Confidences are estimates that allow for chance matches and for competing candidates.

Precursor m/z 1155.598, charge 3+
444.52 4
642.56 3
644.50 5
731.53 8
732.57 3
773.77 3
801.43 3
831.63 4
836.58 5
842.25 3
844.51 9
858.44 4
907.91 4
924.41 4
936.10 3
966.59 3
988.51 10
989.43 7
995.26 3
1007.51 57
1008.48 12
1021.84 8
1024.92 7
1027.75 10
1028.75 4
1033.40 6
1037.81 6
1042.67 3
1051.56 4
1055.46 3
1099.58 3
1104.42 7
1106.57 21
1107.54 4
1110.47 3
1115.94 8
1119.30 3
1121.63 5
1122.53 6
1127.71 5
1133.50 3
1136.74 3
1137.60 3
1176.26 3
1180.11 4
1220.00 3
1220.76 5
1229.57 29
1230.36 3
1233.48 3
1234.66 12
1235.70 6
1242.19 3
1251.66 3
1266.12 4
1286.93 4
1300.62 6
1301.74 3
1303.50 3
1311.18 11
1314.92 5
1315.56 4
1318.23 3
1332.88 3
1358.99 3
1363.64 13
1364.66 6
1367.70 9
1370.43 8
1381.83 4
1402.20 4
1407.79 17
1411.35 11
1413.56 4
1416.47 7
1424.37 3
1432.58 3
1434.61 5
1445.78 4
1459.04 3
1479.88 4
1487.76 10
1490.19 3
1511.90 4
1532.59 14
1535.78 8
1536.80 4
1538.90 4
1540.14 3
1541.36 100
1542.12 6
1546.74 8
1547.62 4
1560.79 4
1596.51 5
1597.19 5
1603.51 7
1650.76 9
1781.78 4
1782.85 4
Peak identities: y_7 731.53; y_8 844.51; y_9 1007.51; y_10 1106.57; y_11 1234.66; y_12 1363.64; y_14 1535.78; y_15 1650.76; y_16 1781.78; y_19++ 1024.92; y_27++ 1407.79; y_30++ 1541.36; y_30+++ 1027.75; b_17 1487.76; b_20++ 907.91; b_23++ 1051.56; b_24++ 1115.94; b_25++ 1180.11; b_27++ 1311.18; b_28++ 1367.70; b_29++ 1411.35; b_32++ 1546.74; y_30-NH3++ or y_30-H2O++ 1532.59; y_7 isotope 732.57; y_9 isotope 1008.48; y_10 isotope 1107.54; y_11 isotope 1235.70; y_12 isotope 1364.66; y_14 isotope 1536.80; y_16 isotope 1782.85
Candidate peptides:
- LGGGVPGLGQGPSHSDAPVMDTAEQVYISSLALLK - almost certain
PTMs: none | Chemical formula: C152H246N40O50S | Theoretical neutral mass: 3463.7657 Da | Bond coverage: 15 of 34 | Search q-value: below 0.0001 | Protein: 26S proteasome non-ATPase regulatory subunit 14 (BEMITA_LOCUS9102, A0A9P0CDQ8) | Protein positions: 7-41 | Organism: Bemisia tabaci | Observed mass: 3463.772 Da | Stretches of unproven order: L1-V5, P6-L8, G9-D16, P18-V19, T22-A23, S30-A32, L33-K35

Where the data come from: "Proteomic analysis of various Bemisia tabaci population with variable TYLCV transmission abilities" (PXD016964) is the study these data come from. This one is from Bemisia tabaci. Adults ground in liquid nitrogen, TCA-acetone precipitation, urea solubilisation, DTT reduction, MMTS blocking, trypsin digestion, SPE desalting; nanoLC C18 on LTQ Orbitrap Velos, top-10 DDA, triplicate injections with blanks. Digestion was done with trypsin. Instrument | LTQ Orbitrap Velos. Fragment tolerance: 0.5 m/z.